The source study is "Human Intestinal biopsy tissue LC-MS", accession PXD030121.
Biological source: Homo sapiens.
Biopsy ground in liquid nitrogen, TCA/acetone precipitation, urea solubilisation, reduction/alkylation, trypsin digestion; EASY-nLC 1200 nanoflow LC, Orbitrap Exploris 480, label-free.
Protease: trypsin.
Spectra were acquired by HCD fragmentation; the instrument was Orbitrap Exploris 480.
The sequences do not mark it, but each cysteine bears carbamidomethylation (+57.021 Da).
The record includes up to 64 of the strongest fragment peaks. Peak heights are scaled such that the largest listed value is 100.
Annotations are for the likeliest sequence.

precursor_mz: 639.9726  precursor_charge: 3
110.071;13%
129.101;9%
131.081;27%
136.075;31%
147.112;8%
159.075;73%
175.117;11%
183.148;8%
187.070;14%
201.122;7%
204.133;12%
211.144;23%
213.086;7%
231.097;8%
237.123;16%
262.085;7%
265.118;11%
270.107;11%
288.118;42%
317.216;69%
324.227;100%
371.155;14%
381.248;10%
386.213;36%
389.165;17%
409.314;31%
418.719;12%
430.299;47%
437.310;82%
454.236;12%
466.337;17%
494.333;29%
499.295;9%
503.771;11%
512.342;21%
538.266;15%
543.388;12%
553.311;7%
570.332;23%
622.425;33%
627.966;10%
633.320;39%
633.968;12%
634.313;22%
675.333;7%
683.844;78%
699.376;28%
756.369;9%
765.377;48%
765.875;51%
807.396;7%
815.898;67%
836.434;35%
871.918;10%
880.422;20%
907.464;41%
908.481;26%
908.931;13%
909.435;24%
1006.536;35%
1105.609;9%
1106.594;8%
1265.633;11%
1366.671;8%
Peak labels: 175.12: y1, 386.21: y3, 499.30: y4, 570.33: y5, 699.38: y6, 836.43: y7, 418.72: y7 2+, 907.46: y8, 454.24: y8 2+, 1006.54: y9, 503.77: y9 2+, 1105.61: y10, 553.31: y10 2+, 1265.63: y11, 633.32: y11 2+, 1366.67: y12, 683.84: y12 2+, 765.38: y13 2+, 815.90: y14 2+, 880.42: y15 2+, 908.93: y16 2+, 159.08: b2, 288.12: b3, 389.17: b4, 675.33: y12-NH3 2+, 756.37: y13-H2O 2+, 807.40: y14-NH3 2+, 871.92: y15-NH3 2+, 270.11: b3-H2O, 371.16: b4-H2O, 131.08: a2, 633.97: prec-H2O 3+, 183.15: int(LP-CO), 187.07: int(GE), 211.14: int(LP), 213.09: int(ET-H2O), 231.10: int(ET), 237.12: int(TY-CO), 262.09: int(TC), 265.12: int(TY), 110.07: imm. H, 136.08: imm. Y, 765.88: y13 2+ isotope, 909.44: y16 2+ isotope
Possible sequences:
* TGETYTCVVAHEALPNR (prob. 99%)
Modifications: only the fixed ones | Formula: C81H128N24O28S | Theoretical neutral mass: 1916.9051 Da | Error: -4.7 ppm | Explained intensity: 64% | Backbone bonds with an ion: 15 of 16 | Species: Homo sapiens | Observed mass: 1916.896 Da | Cleavage: one end was not made by the enzyme | Order taken from the database: P15-N16